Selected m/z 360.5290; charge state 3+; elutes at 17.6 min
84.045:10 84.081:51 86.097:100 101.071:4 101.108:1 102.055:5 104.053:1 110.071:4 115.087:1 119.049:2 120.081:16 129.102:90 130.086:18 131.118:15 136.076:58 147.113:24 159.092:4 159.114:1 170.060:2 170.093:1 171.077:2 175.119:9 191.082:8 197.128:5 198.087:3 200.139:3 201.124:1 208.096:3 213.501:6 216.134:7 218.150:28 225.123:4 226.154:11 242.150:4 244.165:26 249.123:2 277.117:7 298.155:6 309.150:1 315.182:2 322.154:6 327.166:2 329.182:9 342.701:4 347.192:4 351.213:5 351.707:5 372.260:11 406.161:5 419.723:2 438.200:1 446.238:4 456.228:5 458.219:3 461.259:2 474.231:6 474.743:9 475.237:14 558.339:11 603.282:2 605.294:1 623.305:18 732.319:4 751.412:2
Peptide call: LQSKFEEAK
Confidence: secure
Error: -0.7 ppm
Cleavages seen: 6 of 8
Species: Dreissena polymorpha
Observed mass: 1078.565 Da
Order not fixed by the main ion series: L1-Q2, F5-E6
Annotated peaks:
86.097	L/I immonium
129.102	y1-H2O
84.081	K-NH3 immonium
218.150	y2
147.113	y1
130.086	y1-NH3
623.305	y5
120.081	F immonium
475.237	y8-NH3++
84.045	E-H2O immonium
474.743	y8-H2O++
329.182	b3
102.055	E immonium
406.161	FEE internal
101.071	Q immonium
225.123	b2-NH3
347.192	y3
242.150	b2
200.139	y2-H2O
419.723	y7++
201.124	y2-NH3
101.108	K immonium
605.294	y5-H2O

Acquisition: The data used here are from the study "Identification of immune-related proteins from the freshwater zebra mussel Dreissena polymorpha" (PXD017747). Sample species: Dreissena polymorpha. Digestion protease: trypsin. The peptides were measured on Q Exactive HF.